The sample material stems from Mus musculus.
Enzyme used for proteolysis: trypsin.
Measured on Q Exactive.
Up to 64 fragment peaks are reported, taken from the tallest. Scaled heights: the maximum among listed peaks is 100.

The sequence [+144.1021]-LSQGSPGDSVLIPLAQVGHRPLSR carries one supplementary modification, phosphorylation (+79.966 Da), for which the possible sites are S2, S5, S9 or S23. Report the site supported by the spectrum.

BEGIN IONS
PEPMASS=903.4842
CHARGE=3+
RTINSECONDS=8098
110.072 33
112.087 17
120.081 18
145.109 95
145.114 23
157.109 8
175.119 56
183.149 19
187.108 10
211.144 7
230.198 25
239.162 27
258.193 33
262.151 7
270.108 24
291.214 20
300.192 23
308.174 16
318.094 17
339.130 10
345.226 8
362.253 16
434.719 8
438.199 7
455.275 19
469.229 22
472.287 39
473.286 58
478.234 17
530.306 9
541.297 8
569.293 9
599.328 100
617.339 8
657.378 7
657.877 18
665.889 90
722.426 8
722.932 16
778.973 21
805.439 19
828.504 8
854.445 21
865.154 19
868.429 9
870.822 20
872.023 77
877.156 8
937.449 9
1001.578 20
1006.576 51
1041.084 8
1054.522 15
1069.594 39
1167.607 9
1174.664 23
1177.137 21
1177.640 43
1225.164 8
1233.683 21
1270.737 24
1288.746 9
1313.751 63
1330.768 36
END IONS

S5 carries the modification: [+144.1021]-LSQGS[+79.9663]PGDSVLIPLAQVGHRPLSR. The observation of b2 at 345.226, b3 at 473.286 and b4 at 530.306 is consistent with S5 and inconsistent with S2. The observation of y16^2 at 872.023 and y19^2 at 1006.576 is consistent with S5 and inconsistent with S9. Checked against y12^2 at 665.889, y16^2 at 872.023 and y19^2 at 1006.576: S5 fits, no fit for S23.

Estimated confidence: firm, 99%
Annotation: 110.072 is H immonium | 112.087 is R-NH3 immonium | 145.109 is intact tag | 157.109 is y1-H2O | 175.119 is y1 | 183.149 is internal IP-CO | 187.108 is internal SV | 211.144 is internal IP | 230.198 is a1 | 258.193 is b1 | 262.151 is y2 | 270.108 is internal PGD | 300.192 is internal SVL | 345.226 is b2 | 455.275 is b3-H2O | 472.287 is y4 | 473.286 is b3 | 530.306 is b4 | 569.293 is internal PGDSVL | 599.328 is b5-H3PO4 | 657.378 is y12-NH3^2 | 665.889 is y12^2 | 722.426 is y13^2 | 778.973 is y14^2 | 805.439 is y7-NH3 | 828.504 is y15^2 | 868.429 is b8-H3PO4 | 870.822 is precursor-H3PO4^3 | 872.023 is y16^2 | 1006.576 is y19^2 | 1041.084 is y20-H3PO4^2 | 1054.522 is b10-H3PO4 | 1069.594 is y21-H3PO4^2 | 1167.607 is b21^2 | 1177.137 is y23-H3PO4^2 | 1177.640 is y23-H3PO4^2 13C | 1313.751 is y12-NH3 | 1330.768 is y12